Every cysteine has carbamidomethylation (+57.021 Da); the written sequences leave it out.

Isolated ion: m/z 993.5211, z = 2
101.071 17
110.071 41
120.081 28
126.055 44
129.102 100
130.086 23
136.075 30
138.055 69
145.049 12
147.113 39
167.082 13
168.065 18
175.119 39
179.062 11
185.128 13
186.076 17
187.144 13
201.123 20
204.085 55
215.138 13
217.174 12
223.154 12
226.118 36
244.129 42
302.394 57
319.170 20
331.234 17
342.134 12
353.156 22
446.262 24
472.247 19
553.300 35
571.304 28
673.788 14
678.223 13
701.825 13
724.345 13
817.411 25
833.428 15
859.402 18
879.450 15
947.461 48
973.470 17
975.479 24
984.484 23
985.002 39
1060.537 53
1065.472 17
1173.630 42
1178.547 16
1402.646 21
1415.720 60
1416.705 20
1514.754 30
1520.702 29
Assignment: EVDKVNQIINNCIDALK
Match confidence: 99%
Mass error: +1.2 ppm; Matched intensity: 44%; Backbone bonds with an ion: 10 of 16
Fragment annotation:
101.071 17 imm Q
110.071 41 n/a
120.081 28 n/a
126.055 44 n/a
129.102 100 y1-H2O
130.086 23 y1-NH3
136.075 30 n/a
138.055 69 n/a
145.049 12 n/a
147.113 39 y1
167.082 13 n/a
168.065 18 n/a
175.119 39 n/a
179.062 11 n/a
185.128 13 n/a
186.076 17 n/a
187.144 13 n/a
201.123 20 a2
204.085 55 n/a
215.138 13 n/a
217.174 12 n/a
223.154 12 n/a
226.118 36 n/a
244.129 42 n/a
302.394 57 n/a
319.170 20 n/a
331.234 17 y3
342.134 12 n/a
353.156 22 n/a
446.262 24 y4
472.247 19 b4
553.300 35 b5-H2O
571.304 28 b5
673.788 14 n/a
678.223 13 n/a
701.825 13 n/a
724.345 13 n/a
817.411 25 n/a
833.428 15 y7
859.402 18 n/a
879.450 15 y15++
947.461 48 y8
973.470 17 n/a
975.479 24 n/a
984.484 23 p-H2O++
985.002 39 p-NH3++
1060.537 53 y9
1065.472 17 n/a
1173.630 42 y10
1178.547 16 n/a
1402.646 21 n/a
1415.720 60 y12
1416.705 20 y12 M+1
1514.754 30 y13
1520.702 29 n/a

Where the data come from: The study's record names Mus musculus and Rattus norvegicus. Conditions of this sample: material: brain membrane fraction; treatment: none (input membranes); method: Q Exactive HF-X, HCD top25. enzyme=trypsin. Fragmented using HCD.